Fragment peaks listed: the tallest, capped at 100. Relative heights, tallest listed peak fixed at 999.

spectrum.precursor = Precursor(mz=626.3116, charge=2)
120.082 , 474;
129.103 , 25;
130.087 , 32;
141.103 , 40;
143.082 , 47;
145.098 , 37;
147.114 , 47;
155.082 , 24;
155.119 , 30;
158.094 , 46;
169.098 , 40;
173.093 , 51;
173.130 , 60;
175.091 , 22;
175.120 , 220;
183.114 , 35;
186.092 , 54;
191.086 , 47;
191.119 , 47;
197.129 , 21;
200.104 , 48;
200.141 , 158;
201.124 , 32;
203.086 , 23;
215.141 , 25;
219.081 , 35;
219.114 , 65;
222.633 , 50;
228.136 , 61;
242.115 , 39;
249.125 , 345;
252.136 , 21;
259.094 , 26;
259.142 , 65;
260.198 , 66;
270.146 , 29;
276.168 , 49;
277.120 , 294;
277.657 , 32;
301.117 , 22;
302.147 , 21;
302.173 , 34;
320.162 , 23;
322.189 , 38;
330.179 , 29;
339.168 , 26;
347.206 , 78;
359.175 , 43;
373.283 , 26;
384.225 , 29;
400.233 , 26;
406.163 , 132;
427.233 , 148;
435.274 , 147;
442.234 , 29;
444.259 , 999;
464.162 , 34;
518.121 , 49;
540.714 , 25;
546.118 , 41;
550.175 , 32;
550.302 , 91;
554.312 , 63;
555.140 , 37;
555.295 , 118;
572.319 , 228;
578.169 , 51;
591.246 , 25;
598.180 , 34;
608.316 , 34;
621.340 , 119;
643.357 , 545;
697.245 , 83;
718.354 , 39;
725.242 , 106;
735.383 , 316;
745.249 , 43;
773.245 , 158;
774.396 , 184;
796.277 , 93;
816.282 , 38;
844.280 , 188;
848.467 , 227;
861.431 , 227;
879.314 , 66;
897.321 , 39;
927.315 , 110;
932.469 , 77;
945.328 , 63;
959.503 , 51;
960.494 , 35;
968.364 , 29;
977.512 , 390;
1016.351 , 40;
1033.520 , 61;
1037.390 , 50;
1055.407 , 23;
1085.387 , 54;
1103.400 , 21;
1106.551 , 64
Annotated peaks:
m/z 175.120: y1
m/z 276.168: y2
m/z 347.206: y3
m/z 444.259: y4
m/z 572.319: y5
m/z 643.357: y6
m/z 774.396: y7
m/z 861.431: y8
m/z 932.469: y9
m/z 1033.520: y10
m/z 219.114: b2
m/z 320.162: b3
m/z 158.094: y1-NH3
m/z 259.142: y2-NH3
m/z 330.179: y3-NH3
m/z 427.233: y4-NH3
m/z 554.312: y5-H2O
m/z 555.295: y5-NH3
m/z 191.119: a2
m/z 141.103: internal-PA-CO
m/z 145.098: internal-AT-CO
m/z 155.082: internal-AT-H2O
m/z 169.098: internal-PA
m/z 173.093: internal-AT
m/z 175.091: internal-MA-CO
m/z 191.086: internal-SM-CO
m/z 200.104: internal-AQ
m/z 203.086: internal-MA
m/z 219.081: internal-SM
m/z 252.136: internal-PAT-H2O
m/z 270.146: internal-PAT
m/z 120.082: immonium F
Likeliest peptide: FATASMAQPATR
Confidence: 90%
Lower-ranked matches: none
PTMs: none; Error: +0.7 ppm; Share of listed intensity explained: 46%; Neutral mass: 1250.609 Da

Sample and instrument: Sample: Homo sapiens. The technique used to fragment the peptides was HCD.